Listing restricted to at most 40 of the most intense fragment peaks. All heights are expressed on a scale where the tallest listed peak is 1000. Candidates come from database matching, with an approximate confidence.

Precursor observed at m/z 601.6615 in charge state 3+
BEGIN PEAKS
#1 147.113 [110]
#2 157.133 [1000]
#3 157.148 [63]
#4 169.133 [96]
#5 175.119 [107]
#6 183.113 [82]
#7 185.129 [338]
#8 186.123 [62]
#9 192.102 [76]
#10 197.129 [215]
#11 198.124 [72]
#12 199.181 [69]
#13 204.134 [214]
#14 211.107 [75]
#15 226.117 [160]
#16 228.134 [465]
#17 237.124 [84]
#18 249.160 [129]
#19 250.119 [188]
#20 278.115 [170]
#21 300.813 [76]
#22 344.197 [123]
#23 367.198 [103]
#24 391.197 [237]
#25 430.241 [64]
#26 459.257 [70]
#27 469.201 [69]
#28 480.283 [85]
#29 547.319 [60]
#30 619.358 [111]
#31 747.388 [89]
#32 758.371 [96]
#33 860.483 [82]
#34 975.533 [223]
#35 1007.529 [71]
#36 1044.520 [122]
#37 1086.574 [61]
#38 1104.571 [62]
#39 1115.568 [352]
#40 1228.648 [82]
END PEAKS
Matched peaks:
m/z 157.13: a2
m/z 228.13: int. LN
m/z 1115.57: y9
m/z 185.13: b2
m/z 391.20: int. LNY
m/z 204.13: y2
m/z 250.12: int. NY-CO
m/z 278.12: int. NY
m/z 1044.52: y8
m/z 147.11: y1
m/z 367.20: y3
m/z 758.37: y6
m/z 480.28: y4
m/z 860.48: b8
m/z 1228.65: y10
m/z 186.12: y2-H2O
Proposed peptide: AILNYIATK(cam)YDLYGK
Confidence: 90%
Also possible: -
Share of listed intensity explained: 62%
Bonds covered: 10 of 14
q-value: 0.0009
Order taken from the database: A1-I2, L3-Y5, Y10-D11

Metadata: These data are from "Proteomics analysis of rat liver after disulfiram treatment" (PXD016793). The material is from Rattus norvegicus. Recorded for this sample: strain: Sprague-Dawley; material: liver; treatment: none (standard diet alone); dose: 0 mg/kg body weight; medium: standard diet; time: 12 weeks. enzyme=trypsin. Note that the data were acquired on Q Exactive with HCD fragmentation.